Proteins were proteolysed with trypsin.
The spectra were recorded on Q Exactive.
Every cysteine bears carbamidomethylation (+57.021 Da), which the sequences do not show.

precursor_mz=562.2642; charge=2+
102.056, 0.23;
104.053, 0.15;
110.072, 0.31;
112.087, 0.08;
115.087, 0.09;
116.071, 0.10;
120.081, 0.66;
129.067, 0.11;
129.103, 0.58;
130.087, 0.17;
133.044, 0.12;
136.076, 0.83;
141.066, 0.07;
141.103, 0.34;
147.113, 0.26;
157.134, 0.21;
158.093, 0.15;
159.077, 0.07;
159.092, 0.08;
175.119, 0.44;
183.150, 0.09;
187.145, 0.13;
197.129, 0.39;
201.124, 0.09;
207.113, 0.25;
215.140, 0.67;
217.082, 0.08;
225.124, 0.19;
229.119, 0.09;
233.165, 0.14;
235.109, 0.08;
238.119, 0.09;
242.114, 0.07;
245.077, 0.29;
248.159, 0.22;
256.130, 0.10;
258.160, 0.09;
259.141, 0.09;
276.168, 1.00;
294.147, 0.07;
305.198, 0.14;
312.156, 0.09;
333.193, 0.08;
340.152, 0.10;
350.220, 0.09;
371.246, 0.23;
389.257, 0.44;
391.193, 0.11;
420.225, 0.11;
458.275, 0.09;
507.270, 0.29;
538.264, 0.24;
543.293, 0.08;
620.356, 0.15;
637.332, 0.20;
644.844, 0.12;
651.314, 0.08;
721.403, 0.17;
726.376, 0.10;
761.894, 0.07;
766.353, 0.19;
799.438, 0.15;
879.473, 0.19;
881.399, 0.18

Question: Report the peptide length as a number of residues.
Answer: The peptide is 9 residues long.

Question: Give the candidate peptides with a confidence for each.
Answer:
- ELDEVFDTR - secure

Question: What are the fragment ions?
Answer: a1 = 102.056; imm. R-NH3 = 112.087; imm. F = 120.081; y1-NH3 = 158.093; y1 = 175.119; a2 = 215.140; b2-H2O = 225.124; y2-H2O = 258.160; y2-NH3 = 259.141; y2 = 276.168; b3-H2O = 340.152; y3 = 391.193; y4 = 538.264; y5 = 637.332; y7 = 881.399